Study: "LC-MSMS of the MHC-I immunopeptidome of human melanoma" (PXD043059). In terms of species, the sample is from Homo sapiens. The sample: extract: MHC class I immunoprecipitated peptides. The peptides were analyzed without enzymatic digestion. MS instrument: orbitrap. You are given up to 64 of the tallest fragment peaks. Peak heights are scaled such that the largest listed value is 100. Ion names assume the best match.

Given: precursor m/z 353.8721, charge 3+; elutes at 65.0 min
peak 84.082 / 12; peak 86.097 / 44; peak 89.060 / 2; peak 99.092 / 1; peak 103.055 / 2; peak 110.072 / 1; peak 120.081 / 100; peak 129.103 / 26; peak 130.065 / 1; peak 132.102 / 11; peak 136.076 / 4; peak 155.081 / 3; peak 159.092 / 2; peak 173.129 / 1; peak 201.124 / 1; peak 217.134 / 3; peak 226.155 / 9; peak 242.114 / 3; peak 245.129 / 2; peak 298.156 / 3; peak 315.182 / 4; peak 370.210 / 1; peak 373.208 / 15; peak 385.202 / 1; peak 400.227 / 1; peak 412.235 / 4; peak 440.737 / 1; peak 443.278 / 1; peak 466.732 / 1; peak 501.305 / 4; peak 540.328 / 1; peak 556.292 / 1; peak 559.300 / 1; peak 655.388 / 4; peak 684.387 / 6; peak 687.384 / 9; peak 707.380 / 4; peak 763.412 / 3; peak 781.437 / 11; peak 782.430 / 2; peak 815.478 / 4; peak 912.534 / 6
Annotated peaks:
84.082: imm. K-NH3
86.097: imm. L/I
120.081: imm. F
132.102: y1
155.081: PG internal
159.092: imm. W
201.124: y2-H2O
217.134: a2
226.155: PK internal
242.114: PGS internal
245.129: b2
315.182: KW internal
370.210: KPGS internal
373.208: y4
412.235: b7-H2O^2
443.278: KWK internal
501.305: y5
540.328: PKWK internal
559.300: b4
815.478: y7
912.534: y8
Ranked matches: {"FPKWKPGSL": 0.99}
PTMs: none
Elemental formula: C53H78N12O11
Error: +3.0 ppm
Intensity explained: 73%
Bonds covered: 5 of 8
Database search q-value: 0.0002
Protein: Cyclin-dependent kinase 1 (CDK1, P06493)
Residues: 241-249
Organism: Homo sapiens